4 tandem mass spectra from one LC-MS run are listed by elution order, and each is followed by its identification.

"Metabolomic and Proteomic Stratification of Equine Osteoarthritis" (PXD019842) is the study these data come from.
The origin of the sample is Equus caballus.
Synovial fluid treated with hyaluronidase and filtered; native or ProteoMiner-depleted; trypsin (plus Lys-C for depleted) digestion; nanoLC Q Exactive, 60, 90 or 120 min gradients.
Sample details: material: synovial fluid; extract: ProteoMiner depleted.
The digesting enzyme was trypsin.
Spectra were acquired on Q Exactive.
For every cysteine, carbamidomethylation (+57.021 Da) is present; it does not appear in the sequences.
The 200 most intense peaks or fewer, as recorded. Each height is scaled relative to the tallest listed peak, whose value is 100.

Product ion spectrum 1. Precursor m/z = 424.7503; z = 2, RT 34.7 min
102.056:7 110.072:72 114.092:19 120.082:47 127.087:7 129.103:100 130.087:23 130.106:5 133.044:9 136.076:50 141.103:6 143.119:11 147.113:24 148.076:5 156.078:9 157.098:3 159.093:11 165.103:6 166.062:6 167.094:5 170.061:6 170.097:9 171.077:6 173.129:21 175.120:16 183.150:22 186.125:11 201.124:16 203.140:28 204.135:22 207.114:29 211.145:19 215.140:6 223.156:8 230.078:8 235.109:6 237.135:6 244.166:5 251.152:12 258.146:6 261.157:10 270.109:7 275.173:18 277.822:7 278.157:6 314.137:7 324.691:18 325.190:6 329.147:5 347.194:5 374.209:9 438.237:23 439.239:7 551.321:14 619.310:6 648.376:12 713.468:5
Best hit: LSPLYAGK [secure]
Mass error: +6.7 ppm; Taxon: Equus caballus; Precursor neutral mass: 847.486 Da
Peak labels: 147.113: y1; 204.135: y2; 275.173: y3; 438.237: y4; 551.321: y5; 648.376: y6; 324.691: y6²⁺; 201.124: b2; 129.103: y1-H2O; 130.087: y1-NH3; 186.125: y2-H2O; 258.146: y3-NH3; 173.129: a2; 374.209: int(PLY); 136.076: imm. Y; 130.106: y1-H2O isotope; 325.190: y6²⁺ isotope; 439.239: y4 isotope

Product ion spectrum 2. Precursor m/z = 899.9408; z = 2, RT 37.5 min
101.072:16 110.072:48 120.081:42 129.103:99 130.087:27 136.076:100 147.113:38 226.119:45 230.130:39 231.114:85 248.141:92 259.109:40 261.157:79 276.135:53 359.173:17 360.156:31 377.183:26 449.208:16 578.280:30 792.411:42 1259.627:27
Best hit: QFTYSSGHVTLSTENK [probable]
Mass error: +7.6 ppm; Taxon: Equus caballus; Precursor neutral mass: 1797.867 Da
Peak labels: 147.113: y1; 261.157: y2; 578.280: y5; 792.411: y7; 1259.627: y12; 276.135: b2; 377.183: b3; 129.103: y1-H2O; 130.087: y1-NH3; 259.109: b2-NH3; 359.173: b3-H2O; 360.156: b3-NH3; 101.072: a1; 248.141: a2; 110.072: imm. H; 120.081: imm. F; 136.076: imm. Y

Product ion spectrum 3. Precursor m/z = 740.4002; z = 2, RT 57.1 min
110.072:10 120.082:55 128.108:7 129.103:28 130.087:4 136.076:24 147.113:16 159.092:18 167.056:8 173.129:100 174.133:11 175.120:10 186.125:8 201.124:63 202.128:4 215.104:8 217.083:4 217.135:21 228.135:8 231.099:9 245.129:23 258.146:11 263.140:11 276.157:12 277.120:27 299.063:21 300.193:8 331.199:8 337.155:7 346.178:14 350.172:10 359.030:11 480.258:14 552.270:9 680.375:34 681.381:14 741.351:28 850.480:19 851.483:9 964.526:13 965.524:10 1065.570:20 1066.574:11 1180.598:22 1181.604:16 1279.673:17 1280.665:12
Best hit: SIVDTNGITVFGTR [secure]
Mass error: +8.7 ppm; Taxon: Equus caballus; Precursor neutral mass: 1478.786 Da
Peak labels: 175.120: y1; 480.258: y4; 680.375: y6; 850.480: y8; 964.526: y9; 1065.570: y10; 1180.598: y11; 1279.673: y12; 201.124: b2; 300.193: b3; 173.129: a2; 215.104: int(VD); 217.083: int(DT); 120.082: imm. F; 174.133: a2 isotope; 202.128: b2 isotope; 681.381: y6 isotope; 851.483: y8 isotope; 965.524: y9 isotope; 1066.574: y10 isotope; 1181.604: y11 isotope; 1280.665: y12 isotope

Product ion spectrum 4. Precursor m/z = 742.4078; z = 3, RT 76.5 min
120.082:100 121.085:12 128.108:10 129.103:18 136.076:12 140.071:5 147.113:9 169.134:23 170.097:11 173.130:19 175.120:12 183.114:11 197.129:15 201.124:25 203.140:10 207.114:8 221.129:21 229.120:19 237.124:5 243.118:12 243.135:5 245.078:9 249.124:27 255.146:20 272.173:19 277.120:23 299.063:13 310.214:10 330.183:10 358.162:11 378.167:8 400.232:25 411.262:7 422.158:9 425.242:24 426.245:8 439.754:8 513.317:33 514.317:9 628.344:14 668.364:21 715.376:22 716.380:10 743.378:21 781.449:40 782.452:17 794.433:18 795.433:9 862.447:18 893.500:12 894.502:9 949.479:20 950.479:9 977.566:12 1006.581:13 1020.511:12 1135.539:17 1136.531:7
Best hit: TPVLEQLPVLDASFSDLGAPR [probable]
Mass error: +12.4 ppm; Taxon: Equus caballus; Precursor neutral mass: 2224.202 Da
Peak labels: 175.120: y1; 272.173: y2; 400.232: y4; 513.317: y5; 628.344: y6; 715.376: y7; 862.447: y8; 949.479: y9; 1020.511: y10; 1135.539: y11; 411.262: b4; 668.364: b6; 781.449: b7; 977.566: b9; 255.146: y2-NH3; 169.134: int(PV-CO); 197.129: int(PV); 201.124: int(LD-CO); 229.120: int(LD); 243.135: int(LE); 310.214: int(PVL); 425.242: int(PVLD); 120.082: imm. F; 121.085: imm. F isotope; 426.245: int(PVLD) isotope; 514.317: y5 isotope; 716.380: y7 isotope; 782.452: b7 isotope; 950.479: y9 isotope